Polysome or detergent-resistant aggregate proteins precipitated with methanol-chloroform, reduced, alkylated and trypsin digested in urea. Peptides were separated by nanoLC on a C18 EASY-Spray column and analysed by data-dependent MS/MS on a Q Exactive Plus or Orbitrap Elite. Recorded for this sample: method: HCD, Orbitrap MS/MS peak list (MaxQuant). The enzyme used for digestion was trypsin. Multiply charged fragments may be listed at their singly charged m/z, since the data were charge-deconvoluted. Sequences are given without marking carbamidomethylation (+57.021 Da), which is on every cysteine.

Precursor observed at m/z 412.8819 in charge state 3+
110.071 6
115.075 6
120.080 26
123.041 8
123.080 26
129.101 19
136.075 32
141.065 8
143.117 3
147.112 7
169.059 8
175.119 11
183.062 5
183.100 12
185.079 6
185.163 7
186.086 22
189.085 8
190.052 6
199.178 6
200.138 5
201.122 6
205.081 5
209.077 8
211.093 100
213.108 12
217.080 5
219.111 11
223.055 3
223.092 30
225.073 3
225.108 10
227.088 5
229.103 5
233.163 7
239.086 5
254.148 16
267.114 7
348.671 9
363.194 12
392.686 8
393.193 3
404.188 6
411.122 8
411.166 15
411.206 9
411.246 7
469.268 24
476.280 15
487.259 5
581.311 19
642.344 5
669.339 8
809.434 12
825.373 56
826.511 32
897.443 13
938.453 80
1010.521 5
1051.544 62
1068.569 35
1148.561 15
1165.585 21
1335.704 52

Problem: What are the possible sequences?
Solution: ANILEDSYRR
Probability correct: 99%

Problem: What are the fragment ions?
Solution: 175.119 [y1] | 581.311 [y4] | 348.671 [y5^2] | 825.373 [y6] | 938.453 [y7] | 1051.544 [y8] | 1165.585 [y9] | 186.086 [b2] | 404.188 [y6-H2O^2] | 1148.561 [y9-NH3] | 169.059 [b2-NH3] | 136.075 [imm. Y]

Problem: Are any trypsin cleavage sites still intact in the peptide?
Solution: 1: after R9.

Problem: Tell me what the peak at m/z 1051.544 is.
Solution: m/z 1051.544, ion y8, the last 8 residues (ILEDSYRR), charge 1+.